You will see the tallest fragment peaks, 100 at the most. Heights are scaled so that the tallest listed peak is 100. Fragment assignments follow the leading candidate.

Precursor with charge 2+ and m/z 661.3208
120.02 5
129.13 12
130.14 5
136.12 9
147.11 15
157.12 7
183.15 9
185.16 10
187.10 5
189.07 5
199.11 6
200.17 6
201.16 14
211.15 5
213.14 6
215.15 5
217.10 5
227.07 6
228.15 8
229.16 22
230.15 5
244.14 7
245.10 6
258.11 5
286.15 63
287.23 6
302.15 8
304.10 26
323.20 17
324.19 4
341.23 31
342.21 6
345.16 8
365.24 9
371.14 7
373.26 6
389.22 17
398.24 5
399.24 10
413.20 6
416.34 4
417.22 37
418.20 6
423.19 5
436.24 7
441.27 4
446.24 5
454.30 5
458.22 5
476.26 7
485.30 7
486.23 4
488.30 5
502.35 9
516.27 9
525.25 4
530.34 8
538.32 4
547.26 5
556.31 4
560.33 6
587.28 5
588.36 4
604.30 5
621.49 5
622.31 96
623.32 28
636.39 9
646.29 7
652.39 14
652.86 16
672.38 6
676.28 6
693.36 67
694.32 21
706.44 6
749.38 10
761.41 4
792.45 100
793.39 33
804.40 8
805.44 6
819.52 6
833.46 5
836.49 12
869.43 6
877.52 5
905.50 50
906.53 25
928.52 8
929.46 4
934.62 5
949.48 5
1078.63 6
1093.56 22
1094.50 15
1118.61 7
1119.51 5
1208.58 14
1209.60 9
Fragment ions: y1 +K at 147.11, y3 +SM at 365.24, y4 +C(cam) at 525.25, y5 +P at 622.31, y6 +A at 693.36, y7 +V at 792.45, y8 +I at 905.50, y10 +GM at 1093.56, y10^2+ at 547.26, y11 +D at 1208.58, b2 +ID at 229.16, b3 +G at 286.15, b4 +M at 417.22, b5 +I at 530.34, y1-18 at 129.13, y5-18 at 604.30, y6-17 at 676.28, b2-18 at 211.15, b4-18 at 399.24, a2 at 201.16, a3 at 258.11, a4 at 389.22, a5 at 502.35, a7 at 672.38, p-18^2+ at 652.39, b4 13C at 418.20, y5 13C at 623.32, y6 13C at 694.32, y7 13C at 793.39, y8 13C at 906.53, y10 13C at 1094.50, y11 13C at 1209.60
Assignment: IDGMIVAPC(cam)SMK
P(correct): 99%
Runners-up: none found
Mods: carbamidomethylation on C9
Monoisotopic mass: 1320.6240 Da
Precursor mass error: +2.3 ppm
Explained intensity: 61%
Backbone bonds with an ion: 10 of 11
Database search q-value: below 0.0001
Observed mass: 1320.627 Da

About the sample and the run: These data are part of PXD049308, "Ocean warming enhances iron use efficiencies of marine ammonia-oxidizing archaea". The sample derives from Nitrosopumilus maritimus SCM1. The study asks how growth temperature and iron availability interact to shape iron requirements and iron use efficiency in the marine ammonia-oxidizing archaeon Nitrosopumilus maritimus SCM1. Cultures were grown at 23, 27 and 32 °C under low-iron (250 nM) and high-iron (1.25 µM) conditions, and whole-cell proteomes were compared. Recorded for this sample: strain: SCM1; material: whole cells; medium: trace metal clean medium with 1 mM ammonia. Proteins were subjected to digestion with trypsin. The instrument was Orbitrap Fusion. Expect fragment mass errors of up to 0.5 m/z.